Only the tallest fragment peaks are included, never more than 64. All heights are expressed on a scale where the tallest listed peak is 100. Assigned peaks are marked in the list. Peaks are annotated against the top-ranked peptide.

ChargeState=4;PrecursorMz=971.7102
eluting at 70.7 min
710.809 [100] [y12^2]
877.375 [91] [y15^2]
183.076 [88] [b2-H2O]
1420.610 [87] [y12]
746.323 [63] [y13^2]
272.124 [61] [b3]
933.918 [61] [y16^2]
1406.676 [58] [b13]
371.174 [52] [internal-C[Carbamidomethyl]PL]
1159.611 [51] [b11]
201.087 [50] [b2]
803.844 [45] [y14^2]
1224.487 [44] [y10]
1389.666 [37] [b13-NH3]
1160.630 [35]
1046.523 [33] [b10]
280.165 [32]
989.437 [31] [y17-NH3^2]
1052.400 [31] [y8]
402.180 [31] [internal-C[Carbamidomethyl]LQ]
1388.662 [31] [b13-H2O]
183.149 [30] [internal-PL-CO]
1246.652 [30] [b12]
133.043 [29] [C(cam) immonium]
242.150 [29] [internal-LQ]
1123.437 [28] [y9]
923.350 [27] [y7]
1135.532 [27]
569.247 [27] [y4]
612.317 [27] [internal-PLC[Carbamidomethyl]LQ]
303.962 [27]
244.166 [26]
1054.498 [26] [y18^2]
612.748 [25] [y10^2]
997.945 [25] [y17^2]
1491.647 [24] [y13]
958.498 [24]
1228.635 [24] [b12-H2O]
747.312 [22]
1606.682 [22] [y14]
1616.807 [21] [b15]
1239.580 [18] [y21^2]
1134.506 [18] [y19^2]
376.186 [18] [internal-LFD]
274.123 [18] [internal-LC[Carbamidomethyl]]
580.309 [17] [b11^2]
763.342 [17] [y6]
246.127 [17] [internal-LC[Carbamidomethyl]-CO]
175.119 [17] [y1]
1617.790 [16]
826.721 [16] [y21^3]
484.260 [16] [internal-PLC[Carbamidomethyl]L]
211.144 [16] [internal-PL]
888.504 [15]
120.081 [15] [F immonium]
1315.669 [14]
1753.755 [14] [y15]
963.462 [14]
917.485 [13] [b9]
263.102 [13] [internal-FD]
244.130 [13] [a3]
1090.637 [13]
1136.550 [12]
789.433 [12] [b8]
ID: [Acetyl]-SAAPGLLHQELSC[Carbamidomethyl]PLC[Carbamidomethyl]LQLFDAPVTAEC[Carbamidomethyl]GHSFC[Carbamidomethyl]R (prob. 99%)
Molecular formula: C167H259N47O52S4
Precursor error: +4.3 ppm
Bonds covered: 23 of 33
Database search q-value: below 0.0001
Taxon: Homo sapiens
Observed mass: 3882.812 Da
Residues whose order the peaks leave open: S1-A2, P4-H8, P14-L15, P23-V24, G29-H30, S31-C33

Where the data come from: The sample was taken from Homo sapiens. The study asks how the traditional medicine Pien Tze Huang (PZH) inhibits enterovirus A71 replication. Human rhabdomyosarcoma (RD) cells infected with EV-A71 were treated with PZH or PBS for 24 h, and whole-cell proteomes were compared by label-free quantitative proteomics. Recorded for this sample: strain: RD cell line; EV-A71 strain H; material: cells; medium: DMEM with 2% FBS; treatment: EV-A71 infection + vehicle (PBS); dose: MOI 0.01; time: 24 h. Protease for the digest: trypsin. Mass spectrometer Q Exactive HF, fragmentation HCD.